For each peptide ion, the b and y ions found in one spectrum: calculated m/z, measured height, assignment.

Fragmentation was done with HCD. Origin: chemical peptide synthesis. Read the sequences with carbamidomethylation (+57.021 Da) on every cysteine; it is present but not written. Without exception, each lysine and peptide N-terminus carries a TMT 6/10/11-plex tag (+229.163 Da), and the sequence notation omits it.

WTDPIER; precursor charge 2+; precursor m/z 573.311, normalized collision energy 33
514.298 100% y4; 632.324 78% b3; 175.119 22% y1
416.250 5% b1; 517.297 3% b2; 730.373 3% y6
842.461 3% b5; 971.504 3% b6; 729.377 2% b4
304.162 1% y2; 417.246 1% y3

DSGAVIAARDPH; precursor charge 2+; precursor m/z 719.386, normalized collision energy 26
593.325 100% b10++; 253.130 29% y2; 1185.642 16% b10
345.197 12% b1; 156.077 5% y1; 535.811 5% b9++
659.356 5% b5; 1093.575 5% y11; 666.332 4% y6
772.440 4% b6; 779.416 4% y7; 432.229 3% b2
560.288 3% b4; 641.851 3% b11++; 368.156 2% y3
595.295 2% y5; 878.484 2% y8; 1006.543 2% y10
489.251 1% b3

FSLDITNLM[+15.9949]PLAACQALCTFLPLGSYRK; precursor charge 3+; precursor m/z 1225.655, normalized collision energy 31
1049.630 100% y7; 1280.676 85% b9; 1198.145 69% y19++
692.382 54% b4; 1133.640 54% b8; 525.319 46% y7++
1020.556 38% b7; 805.466 31% b5; 906.513 23% b6
1162.715 23% y8; 377.239 15% b1; 577.355 15% b3
581.861 15% y8++; 785.934 15% y11++; 839.494 15% y5
842.476 15% y12++; 1022.039 15% y15++; 1057.558 15% y16++
1093.077 15% y17++; 1271.663 15% y20++; 1309.783 15% y9
1410.831 15% y10; 1570.861 15% y11; 376.276 8% y1
464.271 8% b2; 877.995 8% y13++; 942.024 8% y14++
1435.750 8% y23++; 1490.813 8% b11; 1492.292 8% y24++
1561.850 8% b12; 1683.945 8% y12

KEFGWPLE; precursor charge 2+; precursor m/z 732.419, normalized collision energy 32
553.824 100% b5++; 358.197 64% y3; 658.892 36% b7++
460.784 33% b4++; 1106.640 30% b5; 602.350 27% b6++
920.561 18% b4; 261.145 15% y2; 587.428 7% b1
716.471 6% b2; 863.539 5% b3; 544.277 3% y4
148.060 2% y1

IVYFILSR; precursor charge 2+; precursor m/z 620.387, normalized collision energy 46
605.386 100% b3; 442.323 71% b2; 175.119 66% y1
343.254 60% b1; 752.454 50% b4; 262.151 14% y2
897.519 12% y7; 375.235 10% y3; 798.451 10% y6
488.319 8% y4; 635.388 8% y5; 865.539 7% b5
449.263 1% y7++

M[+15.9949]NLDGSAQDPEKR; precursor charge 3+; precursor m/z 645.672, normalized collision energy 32
379.740 100% y4++; 608.828 16% y9++; 1177.536 13% b9
266.692 11% y2++; 719.360 4% b4; 779.905 3% y12++
175.119 2% y1; 758.472 2% y4; 880.948 2% b12++
377.206 1% b1; 604.333 1% b3; 666.341 1% y10++
863.413 1% b6

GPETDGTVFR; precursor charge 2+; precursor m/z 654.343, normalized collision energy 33
579.325 100% y5; 729.362 61% b5; 175.119 44% y1
287.192 29% b1; 513.287 17% b3; 887.431 14% b7
986.499 12% b8; 795.400 8% y7; 1021.495 8% y9
1133.568 7% b9; 322.187 5% y2; 614.335 5% b4
694.352 4% y6; 786.383 4% b6; 511.251 2% y9++
421.256 1% y3; 522.303 1% y4

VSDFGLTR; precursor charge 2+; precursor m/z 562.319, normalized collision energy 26
531.298 100% b3; 593.341 99% y5; 848.472 20% b6
175.119 19% y1; 795.400 17% y7; 949.519 13% b7
329.239 10% b1; 735.387 10% b5; 678.366 3% b4
416.271 2% b2; 708.367 2% y6; 446.272 1% y4

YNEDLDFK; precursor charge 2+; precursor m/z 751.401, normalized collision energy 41
523.344 100% y2; 751.346 92% b4; 979.457 56% b6
393.234 46% b1; 376.276 44% y1; 507.276 31% b2
636.319 19% b3; 638.371 19% y3; 864.430 9% b5
866.482 7% y5; 1109.568 6% y7; 995.525 4% y6

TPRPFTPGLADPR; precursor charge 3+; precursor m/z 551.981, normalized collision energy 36
272.172 100% y2; 691.885 74% b11++; 175.119 18% y1
598.853 6% b9++; 331.218 5% b1; 634.372 5% b10++
1226.664 5% y11; 542.311 3% b8++; 465.274 2% b6++
929.541 1% b6; 1083.615 1% b8

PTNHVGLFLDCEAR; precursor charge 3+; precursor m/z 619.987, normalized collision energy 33
340.190 100% b4++; 542.314 66% b3; 418.235 54% b6++
1080.514 50% y9; 679.372 36% b4; 910.409 23% y7
763.340 20% y6; 389.724 19% b5++; 535.229 19% y4
474.777 18% b7++; 650.256 16% y5; 246.156 12% y2
175.119 9% y1; 662.367 9% b10++; 548.311 8% b8++
1023.493 7% y8; 1179.583 6% y10; 428.271 3% b2
604.853 2% b9++; 455.708 1% y7++; 778.441 1% b5
806.903 1% b12++; 835.462 1% b6

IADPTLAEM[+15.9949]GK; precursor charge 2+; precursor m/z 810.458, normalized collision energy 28
529.318 100% b3; 1091.597 38% y8; 343.254 14% b1
414.291 7% b2; 1277.661 7% y10; 433.297 3% y2
580.333 3% y3; 780.412 3% y5; 840.503 3% b6
1040.583 3% b8

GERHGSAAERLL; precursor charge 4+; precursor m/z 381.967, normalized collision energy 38
530.330 100% y4; 427.228 82% b6++; 601.367 65% y5
237.136 60% b4+++; 383.712 49% b5++; 401.287 48% y3
286.671 42% b3++; 355.201 35% b4++; 462.746 28% b7++
572.335 19% b3; 285.154 17% b6+++; 416.234 15% b2
555.312 15% y10++; 672.404 15% y6; 427.560 14% b10+++
498.265 13% b8++; 562.786 11% b9++; 132.102 9% y1
245.186 9% y2; 256.143 9% b5+++; 287.192 4% b1